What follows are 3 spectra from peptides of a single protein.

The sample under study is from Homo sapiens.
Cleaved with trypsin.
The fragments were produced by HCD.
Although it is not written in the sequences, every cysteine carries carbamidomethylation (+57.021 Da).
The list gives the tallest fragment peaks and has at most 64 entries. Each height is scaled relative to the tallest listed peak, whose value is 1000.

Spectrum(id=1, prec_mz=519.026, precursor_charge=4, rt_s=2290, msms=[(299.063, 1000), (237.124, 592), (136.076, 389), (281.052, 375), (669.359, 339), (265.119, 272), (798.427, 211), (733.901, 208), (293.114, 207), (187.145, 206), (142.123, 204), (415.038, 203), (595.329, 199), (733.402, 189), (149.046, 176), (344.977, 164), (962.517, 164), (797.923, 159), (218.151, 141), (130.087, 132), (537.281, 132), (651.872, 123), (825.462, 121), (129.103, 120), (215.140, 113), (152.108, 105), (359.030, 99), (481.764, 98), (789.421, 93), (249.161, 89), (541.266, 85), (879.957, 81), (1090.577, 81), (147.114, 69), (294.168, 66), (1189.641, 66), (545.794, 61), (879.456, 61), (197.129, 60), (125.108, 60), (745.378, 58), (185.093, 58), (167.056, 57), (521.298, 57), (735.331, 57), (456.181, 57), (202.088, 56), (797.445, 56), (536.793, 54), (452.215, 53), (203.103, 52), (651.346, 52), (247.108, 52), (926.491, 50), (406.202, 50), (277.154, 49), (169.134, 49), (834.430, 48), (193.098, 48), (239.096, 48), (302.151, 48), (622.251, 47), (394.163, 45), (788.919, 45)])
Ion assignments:
- 129.103: y1-H2O
- 130.087: y1-NH3
- 136.076: imm Y
- 147.114: y1
- 187.145: a2
- 197.129: b2-H2O
- 215.140: b2
- 218.151: y2
- 394.163: internal TYE
- 406.202: internal EYI
- 452.215: internal PPQE
- 456.181: internal YEY
- 481.764: y8++
- 521.298: internal VQHR
- 536.793: y9-H2O++
- 537.281: y9-NH3++
- 545.794: y9++
- 595.329: y10++
- 651.346: y6-H2O
- 651.872: y11++
- 669.359: y6
- 733.402: y12++
- 733.901: y12++ M+1
- 788.919: y13-H2O++
- 797.923: y13++
- 798.427: y13++ M+1
- 825.462: y7
- 879.456: y14++
- 879.957: y14++ M+1
- 962.517: y8
- 1090.577: y9
- 1189.641: y10
Leading candidate: LTTYEYIVQHRPPQEAK, confident

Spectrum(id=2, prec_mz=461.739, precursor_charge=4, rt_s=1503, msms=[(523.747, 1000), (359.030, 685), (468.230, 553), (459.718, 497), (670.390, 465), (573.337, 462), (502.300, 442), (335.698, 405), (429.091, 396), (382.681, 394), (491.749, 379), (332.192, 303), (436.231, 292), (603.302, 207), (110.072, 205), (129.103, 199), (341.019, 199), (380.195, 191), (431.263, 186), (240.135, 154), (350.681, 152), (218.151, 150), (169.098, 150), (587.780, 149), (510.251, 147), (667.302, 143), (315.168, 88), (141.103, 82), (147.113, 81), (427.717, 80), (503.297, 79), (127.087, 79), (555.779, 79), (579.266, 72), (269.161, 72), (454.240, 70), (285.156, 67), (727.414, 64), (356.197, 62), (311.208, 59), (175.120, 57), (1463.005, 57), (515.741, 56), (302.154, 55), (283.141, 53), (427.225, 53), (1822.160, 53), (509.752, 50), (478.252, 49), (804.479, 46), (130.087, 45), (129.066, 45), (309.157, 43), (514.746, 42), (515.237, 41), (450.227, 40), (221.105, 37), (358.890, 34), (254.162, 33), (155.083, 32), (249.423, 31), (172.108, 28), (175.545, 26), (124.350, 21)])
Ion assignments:
- 110.072: imm H
- 127.087: internal PG-CO
- 129.066: internal AG
- 129.103: y1-H2O
- 130.087: y1-NH3
- 141.103: internal PA-CO
- 147.113: y1
- 155.083: internal PG
- 169.098: internal PA
- 218.151: y2
- 221.105: b3++
- 240.135: internal PAA
- 254.162: internal RP
- 283.141: internal PGQ
- 285.156: internal AVN
- 315.168: y3-NH3
- 332.192: y3
- 335.698: y7++
- 356.197: internal AAVN
- 380.195: internal PPGQ
- 382.681: b6++
- 431.263: y4
- 459.718: b8++
- 502.300: y5
- 514.746: b9-H2O++
- 515.237: b9-NH3++
- 523.747: b9++
- 573.337: y6
- 579.266: b11-NH3++
- 587.780: b11++
- 603.302: b5-CH4SO
- 667.302: b5
- 670.390: y7
- 727.414: y8
Leading candidate: HM(ox)RPEPPGQAGPAAVNAK, confident

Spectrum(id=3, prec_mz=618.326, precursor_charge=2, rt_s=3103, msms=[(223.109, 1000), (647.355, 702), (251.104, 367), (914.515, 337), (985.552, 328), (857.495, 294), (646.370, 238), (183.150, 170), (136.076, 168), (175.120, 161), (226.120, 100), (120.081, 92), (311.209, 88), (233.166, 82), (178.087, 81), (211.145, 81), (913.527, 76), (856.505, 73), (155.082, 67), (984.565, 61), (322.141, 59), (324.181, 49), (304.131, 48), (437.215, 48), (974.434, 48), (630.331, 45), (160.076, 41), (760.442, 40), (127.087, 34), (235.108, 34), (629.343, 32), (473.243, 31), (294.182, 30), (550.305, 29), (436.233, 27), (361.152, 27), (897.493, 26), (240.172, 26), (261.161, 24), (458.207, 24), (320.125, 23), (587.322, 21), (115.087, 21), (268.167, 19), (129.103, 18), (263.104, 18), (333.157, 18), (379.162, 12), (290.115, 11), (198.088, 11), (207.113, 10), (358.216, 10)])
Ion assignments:
- 120.081: imm F
- 127.087: internal GP-CO
- 136.076: imm Y
- 155.082: internal GP
- 175.120: y1
- 183.150: internal PL-CO
- 207.113: internal YA-CO
- 211.145: internal PL
- 223.109: a2
- 226.120: internal AGP
- 233.166: internal IF-CO
- 235.108: internal YA
- 251.104: b2
- 261.161: internal IF
- 263.104: internal FN(deam)
- 268.167: internal GPL
- 304.131: b3-H2O
- 322.141: b3
- 324.181: y5++
- 358.216: internal PIF
- 361.152: b4-H2O
- 379.162: b4
- 437.215: y3
- 458.207: b5-H2O
- 473.243: internal PIFN(deam)
- 550.305: y4
- 630.331: y5-NH3
- 647.355: y5
- 760.442: y6
- 857.495: y7
- 897.493: y8-NH3
- 914.515: y8
- 985.552: y9
Leading candidate: SYAGPLPIFN(deam)R, confident

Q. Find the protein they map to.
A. Palmitoyltransferase ZDHHC1 (ZDHHC1, Q8WTX9).

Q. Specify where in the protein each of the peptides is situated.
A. SYAGPLPIFNR (114-124), LTTYEYIVQHRPPQEAK (276-292), HMRPEPPGQAGPAAVNAK (320-337).

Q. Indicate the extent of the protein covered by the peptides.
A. They cover 9% of the protein, 46 of its 485 residues.